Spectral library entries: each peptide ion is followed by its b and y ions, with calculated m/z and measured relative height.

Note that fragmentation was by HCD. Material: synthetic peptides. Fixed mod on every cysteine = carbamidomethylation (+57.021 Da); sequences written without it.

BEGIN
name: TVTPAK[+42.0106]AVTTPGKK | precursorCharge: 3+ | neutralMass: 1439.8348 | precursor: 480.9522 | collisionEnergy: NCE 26
MZ|Rel. Int. [%]|label
620.867|100|y12++
570.343|43|y11++
201.123|25|b2+
631.377|12|y6+
429.282|10|y4+
801.483|10|y8+
302.171|6|b3+
730.446|6|y7+
521.816|4|y10++
530.330|4|y5+
711.404|3|b7+
147.113|2|y1+
320.687|2|b6++
486.298|2|y9++
971.588|2|y9+
1042.625|2|y10+
215.145|1|y4++
316.192|1|y6++
356.205|1|b7++
670.401|1|y13++
END

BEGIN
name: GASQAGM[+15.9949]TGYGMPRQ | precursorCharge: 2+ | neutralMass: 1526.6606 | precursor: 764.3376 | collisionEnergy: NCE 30
MZ|Rel. Int. [%]|label
400.230|100|y3+
1113.482|65|y10+
808.377|48|y7+
588.292|43|y5+
1184.519|42|y11+
216.098|41|b3+
909.425|41|y8+
147.076|36|y1+
751.356|18|y6+
129.066|16|b2+
415.194|15|b5+
531.271|14|y4+
1056.460|13|y9+
344.156|11|b4+
691.303|7|b14++
END

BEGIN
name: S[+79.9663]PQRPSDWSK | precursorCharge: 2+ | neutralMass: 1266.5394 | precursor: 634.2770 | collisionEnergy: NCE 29
MZ|Rel. Int. [%]|label
550.778|100|y9++
420.224|36|y3+
502.251|25|y8++
234.145|18|y2+
147.113|16|y1+
719.336|16|y6+
875.437|11|y7+
848.330|8|b7+
549.218|6|b4+
1121.441|4|b9+
438.222|3|y7++
1034.409|3|b8+
535.251|2|y4+
1003.496|2|y8+
561.224|1|b9++
END

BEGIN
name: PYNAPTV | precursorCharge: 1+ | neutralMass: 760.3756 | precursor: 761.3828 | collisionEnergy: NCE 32
MZ|Rel. Int. [%]|label
375.166|100|b3+
446.203|54|b4+
316.187|49|y3+
261.123|27|b2+
387.224|9|y4+
219.134|6|y2+
543.256|5|b5+
644.304|2|b6+
501.267|1|y5+
END

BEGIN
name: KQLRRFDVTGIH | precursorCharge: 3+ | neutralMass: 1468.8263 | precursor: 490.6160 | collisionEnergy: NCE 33
MZ|Rel. Int. [%]|label
156.077|100|y1+
601.344|47|b10++
472.775|32|b7++
657.886|20|b11++
269.161|2|y2+
326.182|2|y3+
341.727|2|b5++
427.230|2|y4+
526.298|2|y5+
572.833|2|b9++
522.309|1|b8++
END

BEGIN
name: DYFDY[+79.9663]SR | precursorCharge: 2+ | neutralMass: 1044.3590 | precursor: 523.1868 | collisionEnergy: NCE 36
MZ|Rel. Int. [%]|label
767.276|100|y5+
620.208|77|y4+
505.181|46|y3+
175.119|16|y1+
279.098|10|b2+
262.151|7|y2+
384.142|3|y5++
END

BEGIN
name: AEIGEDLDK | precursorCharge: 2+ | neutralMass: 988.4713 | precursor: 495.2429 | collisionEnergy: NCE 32
MZ|Rel. Int. [%]|label
676.315|100|y6+
789.399|80|y7+
201.087|70|b2+
262.140|17|y2+
490.251|17|y4+
619.293|17|y5+
375.224|13|y3+
147.113|6|y1+
395.203|6|y7++
314.171|5|b3+
918.441|3|y8+
371.193|2|b4+
END

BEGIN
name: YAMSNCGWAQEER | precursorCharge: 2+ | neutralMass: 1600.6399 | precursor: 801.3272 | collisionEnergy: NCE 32
MZ|Rel. Int. [%]|label
235.108|100|b2+
875.401|88|y7+
632.300|83|y5+
1236.506|82|y10+
1035.431|53|y8+
1149.474|44|y9+
304.162|35|y2+
561.263|34|y4+
175.119|30|y1+
818.379|30|y6+
1367.547|29|y11+
433.204|27|y3+
366.148|9|b3+
567.223|7|b5+
518.219|6|y8++
1438.584|6|y12+
453.180|5|b4+
684.277|3|y11++
727.254|3|b6+
575.241|2|y9++
618.757|1|y10++
END

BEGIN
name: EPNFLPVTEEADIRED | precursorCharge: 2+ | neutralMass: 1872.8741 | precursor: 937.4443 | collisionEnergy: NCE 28
MZ|Rel. Int. [%]|label
1273.591|100|y11+
601.298|16|b5+
532.273|12|y4+
637.299|11|y11++
1077.469|11|y9+
488.214|9|b4+
1386.675|9|y12+
419.188|4|y3+
976.422|4|y8+
693.841|3|y12++
718.337|3|y6+
847.379|3|y7+
1176.538|3|y10+
341.146|2|b3+
647.299|2|y5+
872.923|2|y15++
1533.743|2|y13+
227.103|1|b2+
END

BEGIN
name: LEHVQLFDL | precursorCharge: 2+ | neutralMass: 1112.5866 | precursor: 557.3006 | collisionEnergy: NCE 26
MZ|Rel. Int. [%]|label
247.129|100|y2+
867.472|89|b7+
982.499|84|b8+
720.404|82|b6+
607.320|46|b5+
132.102|37|y1+
491.753|24|b8++
479.261|18|b4+
380.193|13|b3+
394.197|12|y3+
360.706|7|b6++
434.240|6|b7++
507.281|6|y4+
304.164|3|b5++
1000.510|3|y8+
243.134|2|b2+
END

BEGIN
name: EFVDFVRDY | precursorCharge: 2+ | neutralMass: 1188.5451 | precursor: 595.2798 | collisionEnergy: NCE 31
MZ|Rel. Int. [%]|label
814.373|100|y6+
699.346|50|y5+
913.441|49|y7+
277.118|41|b2+
552.278|39|y4+
453.209|31|y3+
182.081|7|y1+
297.108|4|y2+
350.177|3|y5++
376.187|2|b3+
491.214|2|b4+
1060.510|2|y8+
457.224|1|y7++
END

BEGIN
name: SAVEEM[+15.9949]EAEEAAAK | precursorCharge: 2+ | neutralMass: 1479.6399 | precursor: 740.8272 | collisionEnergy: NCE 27
MZ|Rel. Int. [%]|label
1223.510|100|y11+
1094.467|92|y10+
661.793|84|y12++
258.145|82|b3+
965.424|69|y9+
689.346|64|y7+
159.076|62|b2+
818.389|59|y8+
618.309|45|y6+
218.150|40|y2+
387.187|38|b4+
289.187|35|y3+
489.267|35|y5+
360.224|33|y4+
612.258|22|y11++
147.113|20|y1+
547.737|20|y10++
516.230|17|b5+
483.216|12|y9++
1322.578|12|y12+
663.265|9|b6+
792.308|8|b7+
863.345|7|b8+
697.311|5|y13++
992.388|5|b9+
1192.467|5|b11+
1121.430|4|b10+
1263.505|3|b12+
1334.542|2|b13+
END

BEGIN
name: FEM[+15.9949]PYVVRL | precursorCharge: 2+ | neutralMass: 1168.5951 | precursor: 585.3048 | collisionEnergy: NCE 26
MZ|Rel. Int. [%]|label
746.456|100|y6+
447.249|34|y7++
424.154|28|b3+
277.118|22|b2+
893.491|22|y7+
288.203|6|y2+
387.271|6|y3+
373.732|5|y6++
486.340|5|y4+
519.758|5|b8++
649.403|5|y5+
132.102|3|y1+
511.771|2|y8++
1022.534|2|y8+
END